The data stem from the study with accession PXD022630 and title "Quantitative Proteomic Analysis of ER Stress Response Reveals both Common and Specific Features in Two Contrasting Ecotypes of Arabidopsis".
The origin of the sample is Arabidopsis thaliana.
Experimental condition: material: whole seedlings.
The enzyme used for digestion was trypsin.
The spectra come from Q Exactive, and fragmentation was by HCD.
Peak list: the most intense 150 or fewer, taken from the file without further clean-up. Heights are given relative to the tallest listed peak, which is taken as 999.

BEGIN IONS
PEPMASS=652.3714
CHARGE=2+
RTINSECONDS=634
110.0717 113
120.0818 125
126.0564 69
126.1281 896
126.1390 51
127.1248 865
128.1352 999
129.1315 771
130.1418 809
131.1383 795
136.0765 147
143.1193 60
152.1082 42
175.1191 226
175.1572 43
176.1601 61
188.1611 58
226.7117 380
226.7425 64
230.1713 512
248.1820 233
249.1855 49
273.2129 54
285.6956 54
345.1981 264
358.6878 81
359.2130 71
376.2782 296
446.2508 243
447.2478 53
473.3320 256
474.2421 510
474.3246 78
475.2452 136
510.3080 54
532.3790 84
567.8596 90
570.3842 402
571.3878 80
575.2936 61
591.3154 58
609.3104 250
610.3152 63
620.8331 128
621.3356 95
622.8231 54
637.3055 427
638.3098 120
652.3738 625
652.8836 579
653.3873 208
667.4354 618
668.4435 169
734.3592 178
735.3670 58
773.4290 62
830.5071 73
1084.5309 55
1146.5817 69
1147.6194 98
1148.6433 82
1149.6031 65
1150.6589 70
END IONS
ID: [+229.1629]-DEYPPPK[+229.1629], 99%
Mods: a TMT 6/10/11-plex tag on the N-terminus and a TMT 6/10/11-plex tag on K7
Elemental formula: C55[13C]8H96N10[15N]2O17
Error: +4.4 ppm
Cleavages seen: 6 of 6
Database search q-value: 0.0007
Stretches of unproven order: none
Annotation:
- reporter, 126.1281
- reporter, 127.1248
- reporter, 128.1352
- reporter, 129.1315
- reporter, 130.1418
- reporter, 131.1383
- immonium Y, 136.0765
- intact tag, 230.1713
- b1, 345.1981
- y1, 376.2782
- a2, 446.2508
- a2 isotope, 447.2478
- y2, 473.3320
- b2, 474.2421
- b2 isotope, 475.2452
- y3, 570.3842
- y3 isotope, 571.3878
- a3, 609.3104
- a3 isotope, 610.3152
- b3, 637.3055
- b3 isotope, 638.3098
- precursor²⁺, 652.3738
- precursor²⁺ isotope, 652.8836
- precursor²⁺ 2nd isotope, 653.3873
- y4, 667.4354
- y4 isotope, 668.4435
- b4, 734.3592
- b4 isotope, 735.3670
- y5, 830.5071